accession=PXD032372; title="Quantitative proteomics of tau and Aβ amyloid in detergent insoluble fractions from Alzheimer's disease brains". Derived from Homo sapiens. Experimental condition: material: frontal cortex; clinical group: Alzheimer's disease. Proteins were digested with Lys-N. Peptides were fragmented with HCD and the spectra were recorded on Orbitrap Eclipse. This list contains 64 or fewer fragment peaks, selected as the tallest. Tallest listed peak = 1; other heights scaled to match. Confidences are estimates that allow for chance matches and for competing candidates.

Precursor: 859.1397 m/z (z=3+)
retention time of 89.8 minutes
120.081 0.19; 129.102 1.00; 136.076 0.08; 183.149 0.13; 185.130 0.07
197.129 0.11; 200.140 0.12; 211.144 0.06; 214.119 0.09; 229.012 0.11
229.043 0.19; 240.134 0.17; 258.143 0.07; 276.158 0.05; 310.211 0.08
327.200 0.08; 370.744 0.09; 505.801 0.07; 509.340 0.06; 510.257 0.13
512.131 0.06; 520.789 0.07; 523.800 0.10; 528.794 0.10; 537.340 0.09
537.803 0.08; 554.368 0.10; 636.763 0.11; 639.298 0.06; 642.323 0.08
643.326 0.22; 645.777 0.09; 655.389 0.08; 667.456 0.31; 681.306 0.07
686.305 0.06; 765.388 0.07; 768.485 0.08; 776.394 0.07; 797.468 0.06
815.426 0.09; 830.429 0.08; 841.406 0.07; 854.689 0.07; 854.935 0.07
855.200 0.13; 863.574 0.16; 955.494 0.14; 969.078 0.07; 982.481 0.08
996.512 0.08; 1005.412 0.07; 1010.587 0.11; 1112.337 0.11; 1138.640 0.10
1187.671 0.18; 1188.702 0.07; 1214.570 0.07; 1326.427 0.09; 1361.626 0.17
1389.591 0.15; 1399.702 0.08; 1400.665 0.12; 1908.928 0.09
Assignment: KVVNIIPVIAKADTMTLEEKSEF, very likely, 90%
PTMs: none
Elemental formula: C116H195N27O36S
Bonds covered: 7 of 22
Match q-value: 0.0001
Source protein: Neuronal-specific septin-3 (SEPTIN3, Q9UH03)
Precursor neutral mass: 2574.397 Da
Assignments:
120.081,imm(F)
211.144,b2-NH3
310.211,b3-NH3
510.257,y4
537.340,b5-NH3
554.368,b5
639.298,y5
667.456,b6
797.468,b15^2
863.574,b8
969.078,b18^2
982.481,y8
1214.570,y10
1908.928,y17